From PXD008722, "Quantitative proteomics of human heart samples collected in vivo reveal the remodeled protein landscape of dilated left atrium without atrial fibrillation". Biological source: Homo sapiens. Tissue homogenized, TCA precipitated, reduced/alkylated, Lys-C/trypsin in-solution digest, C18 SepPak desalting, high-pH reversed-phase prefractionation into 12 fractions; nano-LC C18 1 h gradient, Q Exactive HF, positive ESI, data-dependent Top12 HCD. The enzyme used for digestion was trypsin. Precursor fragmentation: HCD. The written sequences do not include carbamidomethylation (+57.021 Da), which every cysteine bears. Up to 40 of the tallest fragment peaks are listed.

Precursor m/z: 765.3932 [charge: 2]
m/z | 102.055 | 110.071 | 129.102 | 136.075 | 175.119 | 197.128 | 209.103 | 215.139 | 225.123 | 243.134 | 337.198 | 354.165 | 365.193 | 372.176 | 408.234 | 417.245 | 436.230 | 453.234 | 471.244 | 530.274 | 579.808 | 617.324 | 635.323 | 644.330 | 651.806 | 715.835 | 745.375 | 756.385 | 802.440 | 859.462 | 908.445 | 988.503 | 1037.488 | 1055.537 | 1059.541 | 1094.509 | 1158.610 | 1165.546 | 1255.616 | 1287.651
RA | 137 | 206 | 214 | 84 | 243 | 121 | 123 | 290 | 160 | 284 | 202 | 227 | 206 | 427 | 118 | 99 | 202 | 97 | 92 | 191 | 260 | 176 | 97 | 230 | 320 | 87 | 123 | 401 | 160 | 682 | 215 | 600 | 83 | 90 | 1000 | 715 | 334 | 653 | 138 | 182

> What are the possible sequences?
#1 ELEVAEGGKAELER | almost certain, 99%

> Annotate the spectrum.
y10 (1059.54), y8 (859.46), y9 (988.50), b3 (372.18), p-H2O 2+ (756.39), y11 (1158.61), a2 (215.14), b2 (243.13), y11 2+ (579.81), y1 (175.12), y12 2+ (644.33), b3-H2O (354.17), y10 2+ (530.27), y12 (1287.65), y5 (617.32), y7 (802.44), b2-H2O (225.12), a1 (102.06), y3 (417.25), b4-H2O (453.23), y12-H2O 2+ (635.32), b4 (471.24)

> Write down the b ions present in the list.
b2, b3 and b4.